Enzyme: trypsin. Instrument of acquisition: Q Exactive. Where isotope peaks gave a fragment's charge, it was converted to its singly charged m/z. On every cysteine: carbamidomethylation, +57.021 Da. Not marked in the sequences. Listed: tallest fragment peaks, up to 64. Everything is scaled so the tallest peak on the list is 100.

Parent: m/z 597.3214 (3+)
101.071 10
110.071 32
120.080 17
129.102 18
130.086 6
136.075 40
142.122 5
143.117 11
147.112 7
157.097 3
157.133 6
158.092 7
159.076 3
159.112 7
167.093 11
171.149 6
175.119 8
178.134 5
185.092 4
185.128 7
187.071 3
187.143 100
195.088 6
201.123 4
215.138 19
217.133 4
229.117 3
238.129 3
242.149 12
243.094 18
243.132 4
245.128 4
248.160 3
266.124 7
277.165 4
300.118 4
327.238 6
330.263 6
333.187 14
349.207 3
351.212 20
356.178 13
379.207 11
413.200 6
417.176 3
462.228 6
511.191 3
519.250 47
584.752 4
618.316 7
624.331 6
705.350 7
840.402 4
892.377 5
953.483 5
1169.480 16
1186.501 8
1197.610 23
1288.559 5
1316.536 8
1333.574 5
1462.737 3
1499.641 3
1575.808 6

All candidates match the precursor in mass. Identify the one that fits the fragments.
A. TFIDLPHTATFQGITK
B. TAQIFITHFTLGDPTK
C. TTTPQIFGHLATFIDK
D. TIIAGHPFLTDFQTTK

TIIAGHPFLTDFQTTK, listed as D.

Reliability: firm
Explained peaks: imm Q at 101.071, imm H at 110.071, imm F at 120.080, y(1)-H2O at 129.102, y(1)-NH3 at 130.086, y(1) at 147.112, a(2) at 187.143, b(2) at 215.138, IAG internal at 242.149, y(2) at 248.160, AGH internal at 266.124, y(3) at 349.207, IAGH internal at 379.207, y(5) at 624.331, y(7) at 840.402, y(8) at 953.483, y(10) at 1197.610, y(13) at 1462.737, y(14) at 1575.808